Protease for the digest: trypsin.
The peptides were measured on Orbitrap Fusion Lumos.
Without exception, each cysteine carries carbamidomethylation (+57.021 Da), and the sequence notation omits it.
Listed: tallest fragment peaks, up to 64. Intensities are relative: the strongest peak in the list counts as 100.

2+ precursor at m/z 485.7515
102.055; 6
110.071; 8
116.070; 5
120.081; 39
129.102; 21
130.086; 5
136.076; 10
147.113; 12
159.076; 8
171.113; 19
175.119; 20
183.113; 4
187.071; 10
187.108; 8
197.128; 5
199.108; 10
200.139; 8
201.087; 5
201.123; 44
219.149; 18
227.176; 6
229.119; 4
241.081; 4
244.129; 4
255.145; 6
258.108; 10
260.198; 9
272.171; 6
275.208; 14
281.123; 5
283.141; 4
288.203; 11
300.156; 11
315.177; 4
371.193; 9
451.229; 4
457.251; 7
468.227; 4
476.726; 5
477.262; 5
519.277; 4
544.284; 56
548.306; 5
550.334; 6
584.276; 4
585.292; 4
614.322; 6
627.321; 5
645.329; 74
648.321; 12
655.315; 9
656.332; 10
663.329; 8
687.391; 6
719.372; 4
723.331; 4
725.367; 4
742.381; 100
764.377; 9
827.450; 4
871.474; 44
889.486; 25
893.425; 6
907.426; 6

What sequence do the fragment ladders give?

Neutral precursor mass: 969.488 Da, from m/z 485.7515 at charge 2+.

Series: y; read from: C-terminus; start: water plus a proton (19.018):
y1 175.119: +156.101 = R
y2 272.171: +97.052 = P
y4 457.251: +185.080 = possibly A + N, or G + Q
y5 544.284: +87.033 = S
y6 645.329: +101.045 = T
y7 742.381: +97.052 = P
From the last y ion up to MH+: 228.11 = possibly D + L/I, or E + V

Here is the b series, read from the N-terminus and starting from a proton (1.007):
b2 229.119: +228.112 = possibly D + L/I, or E + V, or M + P
b 585.292: +356.173 = unidentified residues
Remainder from the last b ion to MH+ minus water: 367.19 = unidentified residues

Across the two ladders, b 585.292 to the complement of y 457.251: 71.04 = A
Across the two ladders, b 585.292 to the complement of y 272.171: 114.04 = N

From these steps alone: {228.112}PTSANPR.

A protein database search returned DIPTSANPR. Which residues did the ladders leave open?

228.112 = DI (calculated 228.111)
Peptide mass: 969.488 Da (calculated).

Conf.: confident
Assigned peaks: 742.381 = y_7+; 645.329 = y_6+; 544.284 = y_5+; 201.123 = a_2+; 175.119 = y_1+; 171.113 = internal PT-CO; 199.108 = internal PT; 159.076 = internal SA; 457.251 = y_4+; 272.171 = y_2+; 255.145 = y_2-NH3+; 627.321 = y_6-H2O+; 229.119 = b_2+; 283.141 = internal ANP; 725.367 = y_7-NH3+; 585.292 = b_6+